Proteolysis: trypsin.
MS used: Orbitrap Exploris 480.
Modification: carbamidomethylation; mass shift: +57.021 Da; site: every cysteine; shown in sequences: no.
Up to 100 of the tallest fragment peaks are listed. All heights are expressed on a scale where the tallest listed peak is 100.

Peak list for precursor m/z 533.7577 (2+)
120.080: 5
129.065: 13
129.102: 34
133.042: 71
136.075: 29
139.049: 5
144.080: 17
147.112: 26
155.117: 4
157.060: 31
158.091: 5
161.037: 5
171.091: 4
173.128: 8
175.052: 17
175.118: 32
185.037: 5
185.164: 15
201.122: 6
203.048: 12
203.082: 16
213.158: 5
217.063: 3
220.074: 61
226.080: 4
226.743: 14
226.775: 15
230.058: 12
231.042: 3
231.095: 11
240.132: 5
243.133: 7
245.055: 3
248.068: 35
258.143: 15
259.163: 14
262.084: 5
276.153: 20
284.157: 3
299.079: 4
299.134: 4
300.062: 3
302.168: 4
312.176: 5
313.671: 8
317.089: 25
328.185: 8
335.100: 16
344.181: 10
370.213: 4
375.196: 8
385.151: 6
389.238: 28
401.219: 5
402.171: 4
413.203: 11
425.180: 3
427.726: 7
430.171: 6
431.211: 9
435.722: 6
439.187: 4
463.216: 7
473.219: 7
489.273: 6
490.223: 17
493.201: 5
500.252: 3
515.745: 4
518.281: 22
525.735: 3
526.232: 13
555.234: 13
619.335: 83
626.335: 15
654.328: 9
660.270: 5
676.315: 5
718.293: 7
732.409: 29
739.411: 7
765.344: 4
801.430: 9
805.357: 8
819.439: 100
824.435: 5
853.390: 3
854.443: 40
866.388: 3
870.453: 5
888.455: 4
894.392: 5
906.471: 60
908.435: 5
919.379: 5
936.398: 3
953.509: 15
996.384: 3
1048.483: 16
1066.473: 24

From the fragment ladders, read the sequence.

Neutral precursor mass: 1065.501 Da, from m/z 533.7577 at charge 2+.

Here is the y series, read from the C-terminus and starting from water plus a proton (19.018):
y1 147.112: +128.094 = K
y2 276.153: +129.041 = E
y3 389.238: +113.085 = L/I
y4 518.281: +129.043 = E
y6 732.409: +214.128 = perhaps L/I + T (order unknown)
y7 819.439: +87.030 = S
y8 906.471: +87.032 = S
How far from the last y ion to MH+? 160.04 = C(+57.02)

b ions in order from the N-terminus, measured from a proton (1.007):
b2 248.068: +247.061 = perhaps C(+57.02) + S (order unknown)
b3 335.100: +87.032 = S

The steps fix CSS[gap 214.128]ELEK, where a mass stands for residues that they leave open. L is written for L/I.

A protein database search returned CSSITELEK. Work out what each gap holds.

IT weighs 214.132, for the gap of 214.128.
Peptide mass: 1065.501 Da (calculated).

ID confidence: 99%
Peak assignments: y1-H2O at 129.102, a1 at 133.042, y1 at 147.112, int SI-CO at 173.128, int SI at 201.122, a2 at 220.074, b2-H2O at 230.058, int TE at 231.095, int EL at 243.133, b2 at 248.068, y2-H2O at 258.143, y2 at 276.153, int SIT-H2O at 284.157, int SIT at 302.168, b3-H2O at 317.089, b3 at 335.100, int ITE at 344.181, y3 at 389.238, y7-H2O^2 at 401.219, b4-H2O at 430.171, int SITE at 431.211, int TELE at 473.219, y4 at 518.281, y6 at 732.409, y7-H2O at 801.430, y7 at 819.439, y8-H2O at 888.455, y8 at 906.471